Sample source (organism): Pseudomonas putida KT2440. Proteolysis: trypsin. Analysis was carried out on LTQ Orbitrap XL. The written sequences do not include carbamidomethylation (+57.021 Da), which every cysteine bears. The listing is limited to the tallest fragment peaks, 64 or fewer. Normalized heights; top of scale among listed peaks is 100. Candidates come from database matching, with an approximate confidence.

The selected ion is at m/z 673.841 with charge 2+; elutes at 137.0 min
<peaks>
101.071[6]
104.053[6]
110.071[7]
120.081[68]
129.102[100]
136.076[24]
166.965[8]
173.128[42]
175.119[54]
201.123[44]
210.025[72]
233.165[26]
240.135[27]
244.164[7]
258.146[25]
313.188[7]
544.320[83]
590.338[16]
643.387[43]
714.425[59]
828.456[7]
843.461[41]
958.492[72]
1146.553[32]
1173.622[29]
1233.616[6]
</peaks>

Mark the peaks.
104.05: imm M; 173.13: a2; 175.12: y1; 201.12: b2; 240.14: b3-H2O; 258.15: b3; 544.32: y5; 643.39: y6; 714.43: y7; 843.46: y8; 958.49: y9; 1146.55: y11

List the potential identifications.
LSGMDEAVANIAR
Conf.: 99%

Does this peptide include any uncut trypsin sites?
Zero missed sites.

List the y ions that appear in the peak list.
y1, y5, y6, y7, y8, y9 and y11.